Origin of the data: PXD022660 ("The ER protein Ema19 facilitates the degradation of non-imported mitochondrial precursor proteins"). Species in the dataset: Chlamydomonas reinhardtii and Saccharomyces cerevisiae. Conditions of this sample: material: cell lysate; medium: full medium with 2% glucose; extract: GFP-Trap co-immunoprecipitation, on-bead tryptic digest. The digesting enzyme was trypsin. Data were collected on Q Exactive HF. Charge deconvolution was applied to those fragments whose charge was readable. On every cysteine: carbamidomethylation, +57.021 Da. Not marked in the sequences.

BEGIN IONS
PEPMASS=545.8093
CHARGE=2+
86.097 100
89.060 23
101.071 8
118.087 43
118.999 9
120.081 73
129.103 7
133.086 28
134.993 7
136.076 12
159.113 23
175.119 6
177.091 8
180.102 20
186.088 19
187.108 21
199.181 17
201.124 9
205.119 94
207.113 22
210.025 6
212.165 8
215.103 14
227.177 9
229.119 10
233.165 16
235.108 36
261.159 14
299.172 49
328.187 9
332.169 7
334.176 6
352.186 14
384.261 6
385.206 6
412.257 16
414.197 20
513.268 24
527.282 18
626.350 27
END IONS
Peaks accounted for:
86.097: imm L/I
101.071: imm Q
118.087: y1
120.081: imm F
186.088: int GQ
187.108: a2
199.181: int II-28
201.124: int DI-28
205.119: y2
207.113: int FS-28
215.103: b2
227.177: int II
229.119: int DI
233.165: int IF-28
235.108: int FS
261.159: int IF
299.172: int IGQ
328.187: b3
334.176: y3-18
352.186: y3
385.206: b4
412.257: int IGQI
414.197: int DIGQ
513.268: b5
626.350: b6
Ranking:
  VDIGQIIFSV [99%]
Mods: none
Calculated mass: 1089.6070 Da
Matched intensity: 78%
Bond coverage: 8 of 9
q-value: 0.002
Specificity: one end was not made by the enzyme
Order taken from the database: V1-D2